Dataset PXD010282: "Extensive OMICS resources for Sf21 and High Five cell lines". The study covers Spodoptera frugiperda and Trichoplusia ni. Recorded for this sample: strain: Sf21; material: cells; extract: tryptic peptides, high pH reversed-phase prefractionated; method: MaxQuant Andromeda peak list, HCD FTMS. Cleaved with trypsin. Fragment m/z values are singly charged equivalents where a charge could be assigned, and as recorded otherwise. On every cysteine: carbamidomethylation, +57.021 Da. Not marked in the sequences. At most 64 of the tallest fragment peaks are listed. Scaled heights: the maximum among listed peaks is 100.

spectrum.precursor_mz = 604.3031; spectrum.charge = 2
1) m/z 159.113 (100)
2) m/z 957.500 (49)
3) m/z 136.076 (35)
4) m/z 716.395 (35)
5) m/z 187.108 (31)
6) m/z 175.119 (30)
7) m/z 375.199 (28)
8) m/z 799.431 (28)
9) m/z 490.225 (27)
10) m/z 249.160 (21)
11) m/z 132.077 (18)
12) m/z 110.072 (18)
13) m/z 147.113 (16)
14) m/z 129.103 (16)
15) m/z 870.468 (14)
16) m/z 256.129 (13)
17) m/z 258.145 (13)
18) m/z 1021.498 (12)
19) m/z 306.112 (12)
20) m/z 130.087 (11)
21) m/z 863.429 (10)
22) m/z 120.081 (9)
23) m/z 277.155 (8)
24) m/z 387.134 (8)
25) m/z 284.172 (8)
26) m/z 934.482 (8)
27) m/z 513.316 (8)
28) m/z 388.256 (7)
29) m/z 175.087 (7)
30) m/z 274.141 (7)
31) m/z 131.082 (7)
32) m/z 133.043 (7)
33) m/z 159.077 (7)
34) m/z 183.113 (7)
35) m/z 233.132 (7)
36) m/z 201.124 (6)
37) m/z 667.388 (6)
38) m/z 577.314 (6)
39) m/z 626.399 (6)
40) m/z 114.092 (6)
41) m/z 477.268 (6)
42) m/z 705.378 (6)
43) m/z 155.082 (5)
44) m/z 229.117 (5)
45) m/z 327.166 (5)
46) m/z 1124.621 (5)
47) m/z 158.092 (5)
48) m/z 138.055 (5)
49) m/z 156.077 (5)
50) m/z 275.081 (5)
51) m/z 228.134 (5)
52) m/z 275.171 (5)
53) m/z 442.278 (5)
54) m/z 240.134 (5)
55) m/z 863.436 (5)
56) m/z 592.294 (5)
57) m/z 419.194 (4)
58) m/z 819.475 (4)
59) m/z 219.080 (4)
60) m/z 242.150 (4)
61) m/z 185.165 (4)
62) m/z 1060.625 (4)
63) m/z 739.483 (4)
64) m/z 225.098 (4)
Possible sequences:
#1 SVSAM(+15.99)LIDAER | very high, 99%
Modifications: oxidation on M5 | Formula: C49H86N14O19S | Calculated mass: 1206.5914 Da | Precursor neutral mass: 1206.592 Da | Residues whose order the peaks leave open: S1-V2, A9-E10
Marked peaks:
158.09 y(1)-NH3
159.11 a(2)
175.12 y(1)
187.11 b(2)
240.13 int VSA-H2O
256.13 b(3)-H2O
258.15 int VSA
274.14 b(3)
306.11 int SAM(+15.99)
327.17 b(4)-H2O
375.20 y(3)
419.19 int SAM(+15.99)L
490.23 y(4)
716.40 y(6)
799.43 y(7)-CH4SO
863.43 y(7)
870.47 y(8)-CH4SO
957.50 y(9)-CH4SO
1021.50 y(9)